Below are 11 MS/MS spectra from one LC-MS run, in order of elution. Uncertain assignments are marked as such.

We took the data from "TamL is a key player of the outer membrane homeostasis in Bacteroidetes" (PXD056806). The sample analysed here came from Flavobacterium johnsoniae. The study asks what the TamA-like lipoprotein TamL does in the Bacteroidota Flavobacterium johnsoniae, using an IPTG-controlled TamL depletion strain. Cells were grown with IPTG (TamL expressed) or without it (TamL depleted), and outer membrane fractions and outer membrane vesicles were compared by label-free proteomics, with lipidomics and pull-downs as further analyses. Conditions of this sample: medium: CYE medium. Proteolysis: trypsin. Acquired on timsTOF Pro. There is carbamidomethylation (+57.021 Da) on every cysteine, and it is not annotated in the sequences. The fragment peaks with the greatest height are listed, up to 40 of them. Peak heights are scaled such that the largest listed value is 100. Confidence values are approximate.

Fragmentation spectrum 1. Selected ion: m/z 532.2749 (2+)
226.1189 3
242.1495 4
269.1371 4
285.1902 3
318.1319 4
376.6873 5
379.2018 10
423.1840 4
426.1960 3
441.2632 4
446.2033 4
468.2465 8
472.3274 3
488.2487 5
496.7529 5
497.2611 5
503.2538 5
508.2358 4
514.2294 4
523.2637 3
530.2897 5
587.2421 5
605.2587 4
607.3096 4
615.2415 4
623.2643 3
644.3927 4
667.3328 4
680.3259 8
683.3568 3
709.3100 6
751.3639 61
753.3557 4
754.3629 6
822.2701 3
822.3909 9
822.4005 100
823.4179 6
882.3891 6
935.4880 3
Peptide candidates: {"AGLAATAES(-18.01)YK": "leaning", "AGLAATAE(-18.01)SYK": "doubtful", "AGLAAT(-18.01)AESYK": "doubtful"}
Fragment ions under the best match: 242.1495 -> b3; 379.2018 -> y3; 468.2465 -> y9^2; 488.2487 -> y10-NH3^2; 496.7529 -> y10^2; 508.2358 -> y4; 523.2637 -> p-H2O^2; 667.3328 -> b8-H2O; 680.3259 -> y6; 751.3639 -> y7; 754.3629 -> b9; 822.4005 -> y8; 935.4880 -> y9

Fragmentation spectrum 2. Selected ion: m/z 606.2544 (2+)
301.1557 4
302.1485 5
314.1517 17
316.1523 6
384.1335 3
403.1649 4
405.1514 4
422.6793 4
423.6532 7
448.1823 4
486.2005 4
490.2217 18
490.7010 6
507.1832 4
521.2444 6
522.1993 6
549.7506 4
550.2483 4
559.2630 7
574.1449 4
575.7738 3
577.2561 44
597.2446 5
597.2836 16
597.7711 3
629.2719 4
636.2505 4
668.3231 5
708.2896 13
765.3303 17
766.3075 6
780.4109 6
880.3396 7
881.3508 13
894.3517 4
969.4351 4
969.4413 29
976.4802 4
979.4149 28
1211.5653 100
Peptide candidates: {"MTVDGMSGNN(+0.98)GK": "leaning", "MTVDGMSGN(+0.98)NGK": "doubtful"}
Fragment ions under the best match: 314.1517 -> b3-H2O; 403.1649 -> int. VDGM; 486.2005 -> b5-H2O; 490.2217 -> y5; 577.2561 -> y6; 597.2446 -> p-H2O^2; 708.2896 -> y7; 765.3303 -> y8; 880.3396 -> y9; 979.4149 -> y10

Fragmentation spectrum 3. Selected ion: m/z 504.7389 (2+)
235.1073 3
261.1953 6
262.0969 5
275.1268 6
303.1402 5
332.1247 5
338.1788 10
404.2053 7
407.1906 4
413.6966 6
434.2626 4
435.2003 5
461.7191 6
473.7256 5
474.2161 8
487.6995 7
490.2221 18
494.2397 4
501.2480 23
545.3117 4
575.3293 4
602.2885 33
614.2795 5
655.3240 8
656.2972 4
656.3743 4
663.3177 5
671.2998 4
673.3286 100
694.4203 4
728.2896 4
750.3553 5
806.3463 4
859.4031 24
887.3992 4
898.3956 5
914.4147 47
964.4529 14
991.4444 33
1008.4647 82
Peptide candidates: unassigned

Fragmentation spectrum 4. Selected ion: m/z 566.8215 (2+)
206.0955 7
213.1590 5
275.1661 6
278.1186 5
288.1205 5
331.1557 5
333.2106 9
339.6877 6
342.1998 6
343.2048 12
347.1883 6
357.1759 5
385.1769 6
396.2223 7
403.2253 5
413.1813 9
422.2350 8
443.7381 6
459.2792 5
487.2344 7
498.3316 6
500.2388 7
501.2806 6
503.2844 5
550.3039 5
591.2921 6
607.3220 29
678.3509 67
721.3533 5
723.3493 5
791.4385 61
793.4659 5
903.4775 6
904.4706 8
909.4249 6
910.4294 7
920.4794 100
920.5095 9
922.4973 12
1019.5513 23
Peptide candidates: {"IVEIAGQQFK": "confident"}
Modified residues: none; Calculated monoisotopic mass: 1131.6288 Da; Mass error: -0.3 ppm
Fragment ions: 213.1590 -> b2; 339.6877 -> y6^2; 342.1998 -> b3; 396.2223 -> y7^2; 422.2350 -> y3; 501.2806 -> y9-H2O^2; 550.3039 -> y4; 607.3220 -> y5; 678.3509 -> y6; 791.4385 -> y7; 920.4794 -> y8; 1019.5513 -> y9

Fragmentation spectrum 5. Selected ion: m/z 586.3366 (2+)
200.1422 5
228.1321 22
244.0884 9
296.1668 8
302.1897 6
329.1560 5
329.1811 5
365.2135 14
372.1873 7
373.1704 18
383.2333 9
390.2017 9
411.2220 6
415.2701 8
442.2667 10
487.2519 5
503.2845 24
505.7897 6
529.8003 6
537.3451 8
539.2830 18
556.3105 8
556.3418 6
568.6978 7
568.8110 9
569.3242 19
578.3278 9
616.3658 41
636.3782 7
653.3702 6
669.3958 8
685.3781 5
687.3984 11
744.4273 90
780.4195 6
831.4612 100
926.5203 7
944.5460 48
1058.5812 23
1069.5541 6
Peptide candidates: {"LNLSGALIQDK": "confident"}
Modified residues: none; Calculated monoisotopic mass: 1170.6608 Da; Mass error: -1.9 ppm
Fragment ions: 200.1422 -> a2; 228.1321 -> b2; 329.1811 -> int. LSGA; 372.1873 -> y3-H2O; 373.1704 -> y3-NH3; 390.2017 -> y3; 411.2220 -> b4-NH3; 503.2845 -> y4; 529.8003 -> y10^2; 539.2830 -> b6-NH3; 556.3105 -> b6; 616.3658 -> y5; 669.3958 -> b7; 687.3984 -> y6; 744.4273 -> y7; 831.4612 -> y8; 926.5203 -> y9-H2O; 944.5460 -> y9; 1058.5812 -> y10

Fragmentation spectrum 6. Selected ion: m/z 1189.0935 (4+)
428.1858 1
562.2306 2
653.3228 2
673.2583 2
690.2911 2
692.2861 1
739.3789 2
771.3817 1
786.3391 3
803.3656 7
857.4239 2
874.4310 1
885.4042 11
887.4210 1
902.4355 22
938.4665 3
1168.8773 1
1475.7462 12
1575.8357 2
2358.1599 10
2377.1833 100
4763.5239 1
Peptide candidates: {"LFSERYHYYLYLLLM(+15.99)RSLTAFIWISMCSLYANPSSGQNK at M+1": "doubtful", "LFSERYHYYLYLLLMRSLTAFIWISM(+15.99)CSLYANPSSGQNK at M+1": "doubtful"}
Fragment ions under the best match: 885.4042 -> y9-NH3; 902.4355 -> y9

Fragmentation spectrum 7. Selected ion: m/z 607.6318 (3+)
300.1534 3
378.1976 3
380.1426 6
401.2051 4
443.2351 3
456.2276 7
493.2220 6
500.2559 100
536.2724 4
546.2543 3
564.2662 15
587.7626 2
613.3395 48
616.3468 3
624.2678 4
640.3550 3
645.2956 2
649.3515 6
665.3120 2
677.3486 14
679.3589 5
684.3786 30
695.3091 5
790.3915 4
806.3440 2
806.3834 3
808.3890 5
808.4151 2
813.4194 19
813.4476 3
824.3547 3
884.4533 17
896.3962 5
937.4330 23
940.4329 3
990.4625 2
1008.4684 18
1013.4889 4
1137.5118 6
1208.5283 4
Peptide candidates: {"LADTYLMEAEALGGT(-18.01)GAR": "leaning"}
Fragment ions: 300.1534 -> b3; 380.1426 -> int. DTY; 401.2051 -> b4; 443.2351 -> y5; 500.2559 -> y6; 536.2724 -> a5; 546.2543 -> b5-H2O; 564.2662 -> b5; 613.3395 -> y7; 649.3515 -> a6; 677.3486 -> b6; 684.3786 -> y8; 808.3890 -> b7; 813.4194 -> y9; 884.4533 -> y10; 937.4330 -> b8; 990.4625 -> b9-H2O; 1008.4684 -> b9; 1013.4889 -> y11; 1137.5118 -> b10

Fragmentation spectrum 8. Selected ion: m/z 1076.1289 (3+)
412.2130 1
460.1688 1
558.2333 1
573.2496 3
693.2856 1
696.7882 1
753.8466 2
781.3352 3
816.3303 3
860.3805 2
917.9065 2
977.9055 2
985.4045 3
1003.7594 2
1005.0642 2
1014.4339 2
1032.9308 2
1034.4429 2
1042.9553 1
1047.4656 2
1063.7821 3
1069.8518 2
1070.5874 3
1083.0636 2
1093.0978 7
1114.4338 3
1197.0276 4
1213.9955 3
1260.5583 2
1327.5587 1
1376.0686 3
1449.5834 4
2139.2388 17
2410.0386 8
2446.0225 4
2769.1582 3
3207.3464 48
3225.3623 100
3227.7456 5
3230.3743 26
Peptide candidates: {"SLQEDDQPTEIFTDVDNYGNYSESDSTR at M+1": "leaning"}
Fragment ions: 558.2333 -> y10^2; 573.2496 -> b5; 696.7882 -> y12^2; 781.3352 -> y7; 816.3303 -> b7; 985.4045 -> y17^2; 1014.4339 -> b9; 1032.9308 -> y18-H2O^2; 1260.5583 -> y22-H2O^2; 1376.0686 -> y24-NH3^2; 2410.0386 -> y21; 3225.3623 -> p

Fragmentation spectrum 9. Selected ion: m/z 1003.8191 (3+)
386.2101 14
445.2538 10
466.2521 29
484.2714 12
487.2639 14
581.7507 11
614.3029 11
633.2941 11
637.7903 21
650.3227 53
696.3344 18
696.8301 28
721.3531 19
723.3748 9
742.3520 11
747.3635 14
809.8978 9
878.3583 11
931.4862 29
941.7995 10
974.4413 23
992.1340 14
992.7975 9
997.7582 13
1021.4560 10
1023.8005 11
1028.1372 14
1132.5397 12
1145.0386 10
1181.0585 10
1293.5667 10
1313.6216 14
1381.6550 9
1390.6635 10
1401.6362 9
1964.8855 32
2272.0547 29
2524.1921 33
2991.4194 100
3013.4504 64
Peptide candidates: {"DANGHYYGISTIVTQENTNPLAYTQT(-18.01)R": "doubtful", "DANGHYYGISTIVTQENTNPLAYT(-18.01)QTR": "doubtful"}
Fragment ions under the best match: 386.2101 -> y3; 466.2521 -> y8^2; 487.2639 -> y4; 581.7507 -> b11-NH3^2; 633.2941 -> y5-NH3; 637.7903 -> b12-H2O^2; 650.3227 -> y5; 696.3344 -> b13^2; 696.8301 -> b13^2 iso1; 721.3531 -> y6; 809.8978 -> y14^2; 878.3583 -> b8; 931.4862 -> y8; 974.4413 -> b18-NH3^2; 1145.0386 -> b21^2; 1964.8855 -> b18; 2272.0547 -> b21-NH3

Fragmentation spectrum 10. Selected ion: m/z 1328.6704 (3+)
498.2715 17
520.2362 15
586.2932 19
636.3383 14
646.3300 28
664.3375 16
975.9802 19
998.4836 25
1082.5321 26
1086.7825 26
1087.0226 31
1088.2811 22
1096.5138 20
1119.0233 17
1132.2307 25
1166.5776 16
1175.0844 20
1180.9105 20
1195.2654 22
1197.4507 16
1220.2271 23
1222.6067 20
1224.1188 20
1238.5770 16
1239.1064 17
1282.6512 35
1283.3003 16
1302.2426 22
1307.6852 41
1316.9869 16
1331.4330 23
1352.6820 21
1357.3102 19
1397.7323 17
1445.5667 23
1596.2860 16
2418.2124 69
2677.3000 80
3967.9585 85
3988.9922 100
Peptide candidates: unassigned

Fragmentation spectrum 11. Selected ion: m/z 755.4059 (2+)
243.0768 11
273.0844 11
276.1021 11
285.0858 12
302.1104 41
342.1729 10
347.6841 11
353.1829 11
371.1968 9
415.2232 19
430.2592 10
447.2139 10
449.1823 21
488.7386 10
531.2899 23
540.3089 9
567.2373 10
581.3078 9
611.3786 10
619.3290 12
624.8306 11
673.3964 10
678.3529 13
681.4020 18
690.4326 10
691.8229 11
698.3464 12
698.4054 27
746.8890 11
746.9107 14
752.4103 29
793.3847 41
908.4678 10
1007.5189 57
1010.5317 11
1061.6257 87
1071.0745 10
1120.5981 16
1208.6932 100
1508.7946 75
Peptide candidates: {"WDFPLVTEYVIK": "tentative"}
Fragment ions: 302.1104 -> b2; 449.1823 -> b3; 746.8890 -> p-NH3^2; 1061.6257 -> y9; 1208.6932 -> y10